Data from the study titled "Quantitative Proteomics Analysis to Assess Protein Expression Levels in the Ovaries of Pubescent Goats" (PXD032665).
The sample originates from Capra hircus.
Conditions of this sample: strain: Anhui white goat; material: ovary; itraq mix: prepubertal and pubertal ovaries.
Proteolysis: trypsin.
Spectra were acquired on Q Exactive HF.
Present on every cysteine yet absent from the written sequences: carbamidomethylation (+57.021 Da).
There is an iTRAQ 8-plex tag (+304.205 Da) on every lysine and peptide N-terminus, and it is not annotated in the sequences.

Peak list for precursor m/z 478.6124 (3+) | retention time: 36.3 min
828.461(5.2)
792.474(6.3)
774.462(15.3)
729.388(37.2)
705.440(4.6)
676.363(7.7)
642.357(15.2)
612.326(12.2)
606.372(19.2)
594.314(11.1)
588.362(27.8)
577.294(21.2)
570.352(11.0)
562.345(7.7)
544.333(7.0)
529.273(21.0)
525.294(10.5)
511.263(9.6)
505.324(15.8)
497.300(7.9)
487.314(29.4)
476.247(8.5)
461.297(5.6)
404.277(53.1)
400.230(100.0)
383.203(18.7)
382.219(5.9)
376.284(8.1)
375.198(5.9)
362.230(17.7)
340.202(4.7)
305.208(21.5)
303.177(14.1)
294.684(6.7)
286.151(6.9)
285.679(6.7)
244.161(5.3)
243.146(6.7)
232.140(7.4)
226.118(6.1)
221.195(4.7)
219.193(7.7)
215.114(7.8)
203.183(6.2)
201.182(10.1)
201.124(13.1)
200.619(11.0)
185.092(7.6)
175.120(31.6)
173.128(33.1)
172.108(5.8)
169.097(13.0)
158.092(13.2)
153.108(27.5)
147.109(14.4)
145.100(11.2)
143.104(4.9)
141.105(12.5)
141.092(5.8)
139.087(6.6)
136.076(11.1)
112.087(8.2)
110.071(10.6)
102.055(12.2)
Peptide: VTTVSLEPAGR (0.99)
Backbone bonds with an ion: 10 of 10 | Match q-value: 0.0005 | Species: Capra hircus | Termini: one end was not made by the enzyme
Peak labels:
imm(E) 102.055
imm(R-NH3) 112.087
y1-NH3 158.092
int(PA) 169.097
int(TV-CO) 173.128
y1 175.120
y4^2 200.619
int(TV) 201.124
y2-NH3 215.114
int(PAG) 226.118
y2 232.140
y3-NH3 286.151
y3 303.177
a1 376.284
y4-H2O 382.219
y4-NH3 383.203
y4 400.230
b1 404.277
b2-H2O 487.314
b2 505.324
y5-H2O 511.263
y5 529.273
b3-H2O 588.362
b3 606.372
y6 642.357
b4 705.440
y7 729.388
b5-H2O 774.462
b5 792.474
y8 828.461